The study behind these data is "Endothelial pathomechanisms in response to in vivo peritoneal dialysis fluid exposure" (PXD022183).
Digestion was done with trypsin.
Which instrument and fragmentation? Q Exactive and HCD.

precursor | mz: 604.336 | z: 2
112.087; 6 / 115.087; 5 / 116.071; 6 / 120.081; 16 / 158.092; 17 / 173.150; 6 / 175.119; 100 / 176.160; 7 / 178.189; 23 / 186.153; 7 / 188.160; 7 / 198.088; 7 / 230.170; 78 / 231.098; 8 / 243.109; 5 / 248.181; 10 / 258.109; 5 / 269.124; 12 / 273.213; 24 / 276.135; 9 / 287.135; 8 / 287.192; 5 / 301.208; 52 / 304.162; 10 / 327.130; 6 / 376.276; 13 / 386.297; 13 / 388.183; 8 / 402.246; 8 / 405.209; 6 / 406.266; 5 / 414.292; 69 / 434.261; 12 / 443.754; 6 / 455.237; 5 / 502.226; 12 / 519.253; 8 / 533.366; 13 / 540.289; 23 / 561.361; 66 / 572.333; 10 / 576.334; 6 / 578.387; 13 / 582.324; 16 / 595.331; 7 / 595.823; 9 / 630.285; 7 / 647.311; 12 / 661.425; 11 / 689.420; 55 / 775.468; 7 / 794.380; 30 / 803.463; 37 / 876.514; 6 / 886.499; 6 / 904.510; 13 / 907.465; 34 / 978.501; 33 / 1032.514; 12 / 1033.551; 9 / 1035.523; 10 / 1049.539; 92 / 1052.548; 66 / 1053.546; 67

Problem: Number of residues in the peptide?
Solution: Residues: 8.

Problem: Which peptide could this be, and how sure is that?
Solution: [TMT6plex]-ALFQNTER
ID confidence: near certain

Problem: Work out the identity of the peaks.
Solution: {"175.12": "y1", "304.16": "y2", "405.21": "y3", "519.25": "y4", "647.31": "y5", "794.38": "y6", "907.47": "y7", "301.21": "b1", "414.29": "b2", "561.36": "b3", "689.42": "b4", "803.46": "b5", "904.51": "b6", "1033.55": "b7", "158.09": "y1-NH3", "287.14": "y2-NH3", "388.18": "y3-NH3", "502.23": "y4-NH3", "630.29": "y5-NH3", "886.50": "b6-H2O", "273.21": "a1", "386.30": "a2", "533.37": "a3", "661.43": "a4", "775.47": "a5", "876.51": "a6", "595.33": "p-H2O^2", "595.82": "p-NH3^2", "231.10": "int TE", "243.11": "int QN", "276.14": "int FQ", "112.09": "imm(R-NH3)", "120.08": "imm(F)", "230.17": "intact tag"}

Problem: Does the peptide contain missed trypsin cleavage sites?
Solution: No, none.